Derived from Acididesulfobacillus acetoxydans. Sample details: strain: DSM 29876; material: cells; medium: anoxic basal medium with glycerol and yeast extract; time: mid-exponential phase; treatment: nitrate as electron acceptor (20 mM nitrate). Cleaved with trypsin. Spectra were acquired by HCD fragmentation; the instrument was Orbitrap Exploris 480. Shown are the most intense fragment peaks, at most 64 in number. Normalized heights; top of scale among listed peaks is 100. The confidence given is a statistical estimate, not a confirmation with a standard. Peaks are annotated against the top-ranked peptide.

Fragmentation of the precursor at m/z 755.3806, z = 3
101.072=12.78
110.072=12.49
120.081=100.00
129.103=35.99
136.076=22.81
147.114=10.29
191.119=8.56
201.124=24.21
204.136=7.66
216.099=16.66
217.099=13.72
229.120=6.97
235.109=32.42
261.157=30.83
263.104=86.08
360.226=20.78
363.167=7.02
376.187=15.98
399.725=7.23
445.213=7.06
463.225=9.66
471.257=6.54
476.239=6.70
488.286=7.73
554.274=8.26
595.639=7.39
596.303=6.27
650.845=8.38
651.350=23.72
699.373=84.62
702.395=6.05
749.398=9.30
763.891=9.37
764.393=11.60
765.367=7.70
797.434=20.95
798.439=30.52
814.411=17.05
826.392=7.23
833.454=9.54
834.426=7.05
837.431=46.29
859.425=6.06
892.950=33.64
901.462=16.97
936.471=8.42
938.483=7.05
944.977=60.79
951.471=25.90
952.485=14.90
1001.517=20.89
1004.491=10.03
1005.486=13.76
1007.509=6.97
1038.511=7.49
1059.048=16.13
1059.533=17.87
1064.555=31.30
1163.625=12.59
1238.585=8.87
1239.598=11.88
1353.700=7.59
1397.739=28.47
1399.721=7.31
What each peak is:
mz,ion
120.081,immonium F
263.104,b2
699.373,y12++
944.977,y16++
837.431,y14++
129.103,y1-H2O
892.950,y15-NH3++
235.109,a2
1064.555,y9
261.157,y3
1397.739,y12
951.471,y8
201.124,int(LS)
651.350,y6
136.076,immonium Y
1001.517,y17++
360.226,y4
814.411,y7
901.462,y15++
216.099,int(SQ)
376.187,b3
101.072,immonium Q
1163.625,y10
110.072,immonium H
764.393,y13++ iso1
147.114,y1
463.225,b4
763.891,y13++
936.471,y16-NH3++
650.845,y11++
488.286,y5
204.136,y2
445.213,b4-H2O
363.167,int(SQF)
229.120,int(DL)
476.239,y8++
471.257,y5-NH3
Possible identities:
1. FDLSQFEPHVLHYYQVGGK - high
Elemental formula: C107H150N26O29
Calculated monoisotopic mass: 2263.1062 Da
Precursor mass error: +6.1 ppm
Backbone bonds with an ion: 17 of 18
Protein's organism: Acididesulfobacillus acetoxydans
Neutral mass: 2263.120 Da
Order not fixed by the main ion series: F1-D2